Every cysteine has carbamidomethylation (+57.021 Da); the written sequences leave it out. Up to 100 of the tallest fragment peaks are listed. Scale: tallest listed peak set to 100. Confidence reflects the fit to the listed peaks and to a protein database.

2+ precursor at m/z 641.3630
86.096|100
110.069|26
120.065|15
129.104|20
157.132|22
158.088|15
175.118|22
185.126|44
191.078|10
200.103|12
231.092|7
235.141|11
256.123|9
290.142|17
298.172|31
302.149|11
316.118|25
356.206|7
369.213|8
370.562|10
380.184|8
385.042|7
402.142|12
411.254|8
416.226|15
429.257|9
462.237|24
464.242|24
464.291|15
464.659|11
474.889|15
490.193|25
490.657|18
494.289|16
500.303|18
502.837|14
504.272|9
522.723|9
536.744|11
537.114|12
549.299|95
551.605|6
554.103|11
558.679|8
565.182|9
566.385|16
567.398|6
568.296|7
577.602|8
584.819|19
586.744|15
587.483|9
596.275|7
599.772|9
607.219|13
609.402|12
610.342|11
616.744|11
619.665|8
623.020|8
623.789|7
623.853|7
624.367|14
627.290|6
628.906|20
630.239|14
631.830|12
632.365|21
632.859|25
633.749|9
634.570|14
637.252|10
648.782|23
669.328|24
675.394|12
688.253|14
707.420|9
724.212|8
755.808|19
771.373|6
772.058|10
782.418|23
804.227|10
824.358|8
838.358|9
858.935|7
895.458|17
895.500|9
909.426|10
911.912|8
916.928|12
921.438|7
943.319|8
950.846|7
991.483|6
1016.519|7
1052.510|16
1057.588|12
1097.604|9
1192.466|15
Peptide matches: {"IATTLLHELDR": "confident"}
Modifications: none
Chemical formula: C56H96N16O18
Calculated mass: 1280.7089 Da
Precursor error: +2.0 ppm
Intensity explained: 33%
Bond coverage: 7 of 10
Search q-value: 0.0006
Order not shown by the fragments: H7-L9
Interpreted peaks:
175.118,y1 +R
290.142,y2 +D
669.328,y5 +HEL
782.418,y6 +L
895.500,y7 +L
1097.604,y9 +TT
549.299,y9++
584.819,y10++ +A
185.126,b2 +IA
500.303,b5 +TTL
369.213,b4-H2O
157.132,a2
632.365,parent-H2O++
632.859,parent-NH3++
86.096,immonium L/I
110.069,immonium H

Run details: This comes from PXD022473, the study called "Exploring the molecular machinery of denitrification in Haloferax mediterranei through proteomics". Origin (species): Haloferax mediterranei ATCC 33500. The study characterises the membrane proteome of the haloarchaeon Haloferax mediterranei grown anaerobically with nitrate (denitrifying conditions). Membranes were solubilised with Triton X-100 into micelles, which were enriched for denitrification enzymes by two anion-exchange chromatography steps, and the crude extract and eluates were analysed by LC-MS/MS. Experimental condition: strain: R-4 (ATCC 33500); material: membrane fraction (detergent micelles); genotype: wild type; treatment: anaerobic with 50 mM nitrate (denitrifying); time: 6 days anaerobic incubation; medium: 20% salt water with 0.5% yeast extract; extract: Triton X-100 solubilised membrane proteins; method: reversed-phase peptide LC, positive ESI QTOF, Auto MS/MS. Protein cleavage by trypsin. The spectra were recorded with CID fragmentation.